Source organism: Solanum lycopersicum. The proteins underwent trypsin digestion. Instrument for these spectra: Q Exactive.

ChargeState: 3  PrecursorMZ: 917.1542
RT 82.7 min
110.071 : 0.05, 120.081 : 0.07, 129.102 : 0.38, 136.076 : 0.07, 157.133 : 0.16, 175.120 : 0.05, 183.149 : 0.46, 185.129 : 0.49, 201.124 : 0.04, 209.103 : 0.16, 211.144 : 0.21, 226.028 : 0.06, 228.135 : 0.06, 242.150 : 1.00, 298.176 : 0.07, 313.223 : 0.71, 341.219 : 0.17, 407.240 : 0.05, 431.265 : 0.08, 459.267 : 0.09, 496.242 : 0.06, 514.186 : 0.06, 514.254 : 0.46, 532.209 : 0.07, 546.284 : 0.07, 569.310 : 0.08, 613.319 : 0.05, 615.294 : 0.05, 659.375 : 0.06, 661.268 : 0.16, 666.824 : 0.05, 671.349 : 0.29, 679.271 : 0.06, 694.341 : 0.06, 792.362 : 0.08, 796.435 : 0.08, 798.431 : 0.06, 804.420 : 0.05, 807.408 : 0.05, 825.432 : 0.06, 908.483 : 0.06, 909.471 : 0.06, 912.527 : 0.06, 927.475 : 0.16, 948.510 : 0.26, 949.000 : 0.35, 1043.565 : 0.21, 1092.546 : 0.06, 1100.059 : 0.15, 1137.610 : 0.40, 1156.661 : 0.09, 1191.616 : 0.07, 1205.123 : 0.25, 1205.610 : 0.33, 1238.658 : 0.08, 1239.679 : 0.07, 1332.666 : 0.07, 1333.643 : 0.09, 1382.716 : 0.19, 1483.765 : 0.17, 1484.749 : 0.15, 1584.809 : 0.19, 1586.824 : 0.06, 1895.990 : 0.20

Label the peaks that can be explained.
431.265 y4; 546.284 y5 +D; 659.375 y6 +I; 796.435 y7 +H; 927.475 y8 +M; 1137.610 y10 +PI; 569.310 y10++; 1238.658 y11 +T; 1382.716 y13 +GS; 1483.765 y14 +T; 1584.809 y15 +T; 1895.990 y18 +PTL; 948.510 y18++; 1100.059 y21++ +STD; 1205.123 y23++ +PI; 185.129 b2 +IA; 242.150 b3 +G; 341.219 b4 +V; 129.102 y1-H2O; 909.471 y8-H2O; 157.133 a2; 313.223 a4; 183.149 int. PI-CO; 201.124 int. IS; 211.144 int. PI; 228.135 int. AGV; 298.176 int. PIS; 514.254 int. PISTD; 110.071 Imm-H

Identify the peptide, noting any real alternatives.
IAGVPISTDPTLTTGSTPIMHIDNGLK, probability 0.99

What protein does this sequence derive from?
glutamate--tRNA ligase (LOC101244420, A0A3Q7EQU1), residues 22 to 48.

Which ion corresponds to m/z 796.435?
mz=796.435; ion=y7; description=the last 7 residues (HIDNGLK), charge 1+

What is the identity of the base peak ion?
m/z 242.150 = b3; the first 3 residues (IAG), charge 1+.